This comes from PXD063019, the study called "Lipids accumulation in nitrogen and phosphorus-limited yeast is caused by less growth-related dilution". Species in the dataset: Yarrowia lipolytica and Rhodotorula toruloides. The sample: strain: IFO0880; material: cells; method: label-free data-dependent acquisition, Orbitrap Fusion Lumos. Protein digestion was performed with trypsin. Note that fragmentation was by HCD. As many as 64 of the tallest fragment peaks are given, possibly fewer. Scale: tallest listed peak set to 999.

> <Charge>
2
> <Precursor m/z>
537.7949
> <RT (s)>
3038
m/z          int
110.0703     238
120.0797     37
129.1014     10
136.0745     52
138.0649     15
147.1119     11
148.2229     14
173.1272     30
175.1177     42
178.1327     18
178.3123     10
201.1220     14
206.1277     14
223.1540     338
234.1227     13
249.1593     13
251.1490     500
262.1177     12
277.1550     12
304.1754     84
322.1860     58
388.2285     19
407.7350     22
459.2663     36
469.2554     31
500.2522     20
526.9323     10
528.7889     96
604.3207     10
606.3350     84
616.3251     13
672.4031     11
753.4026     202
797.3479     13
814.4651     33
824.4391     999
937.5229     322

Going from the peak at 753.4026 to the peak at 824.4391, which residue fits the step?
The separation is 71.0365, consistent with alanine (A) at residue mass 71.0371.

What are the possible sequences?
1. HLAFFAGGVR [0.99]

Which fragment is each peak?
110.0703 is imm. H, 120.0797 is imm. F, 175.1177 is y1, 223.1540 is a2, 251.1490 is b2, 304.1754 is b3-H2O, 322.1860 is b3, 388.2285 is y4, 459.2663 is y5, 469.2554 is b4, 528.7889 is precursor-H2O++, 606.3350 is y6, 616.3251 is b5, 753.4026 is y7, 824.4391 is y8, 937.5229 is y9